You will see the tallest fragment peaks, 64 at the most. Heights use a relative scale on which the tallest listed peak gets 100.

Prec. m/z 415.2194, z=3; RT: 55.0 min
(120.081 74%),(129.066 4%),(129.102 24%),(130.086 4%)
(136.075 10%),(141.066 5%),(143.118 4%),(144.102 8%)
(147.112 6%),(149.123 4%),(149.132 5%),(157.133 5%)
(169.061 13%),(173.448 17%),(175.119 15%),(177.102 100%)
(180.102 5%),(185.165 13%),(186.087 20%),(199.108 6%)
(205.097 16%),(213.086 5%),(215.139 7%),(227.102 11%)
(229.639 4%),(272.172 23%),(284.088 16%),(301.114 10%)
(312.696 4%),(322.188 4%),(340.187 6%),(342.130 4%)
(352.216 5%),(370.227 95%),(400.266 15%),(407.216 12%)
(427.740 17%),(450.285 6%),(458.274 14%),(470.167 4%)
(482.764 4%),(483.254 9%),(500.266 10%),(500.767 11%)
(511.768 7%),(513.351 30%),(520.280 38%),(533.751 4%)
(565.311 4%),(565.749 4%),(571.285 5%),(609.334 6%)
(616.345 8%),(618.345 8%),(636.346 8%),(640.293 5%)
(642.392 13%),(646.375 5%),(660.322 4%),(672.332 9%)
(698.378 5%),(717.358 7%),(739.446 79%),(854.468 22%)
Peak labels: 175.12 = y1 +R, 272.17 = y2 +P, 400.27 = y3 +K, 513.35 = y4 +L, 642.39 = y5 +E, 739.45 = y6 +P, 370.23 = y6++, 854.47 = y7 +D, 427.74 = y7++, 520.28 = y9++ +GQ, 205.10 = b2 +GF, 312.70 = y5-H2O++, 482.76 = y8-H2O++, 483.25 = y8-NH3++, 511.77 = y9-NH3++, 177.10 = a2, 186.09 = int. GQ, 199.11 = int. PE-CO, 213.09 = int. DP, 227.10 = int. PE, 301.11 = int. GQD, 340.19 = int. PEL, 342.13 = int. DPE, 120.08 = imm F
Peptide call: GFGQDPELKPR, 99%
Modifications: none
Elemental formula: C55H86N16O17
Calculated mass: 1242.6357 Da
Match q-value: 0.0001
From protein: UDP-N-acetylmuramoylalanine--D-glutamate ligase (murD, A0AA41FBP1)
Observed mass: 1242.636 Da

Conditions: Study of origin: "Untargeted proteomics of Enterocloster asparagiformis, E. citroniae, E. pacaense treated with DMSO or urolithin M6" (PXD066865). Recorded for this sample: material: cell lysate; treatment: vehicle (DMSO); time: 4 h. The protein sample was treated with trypsin for digestion. Run on Orbitrap Fusion.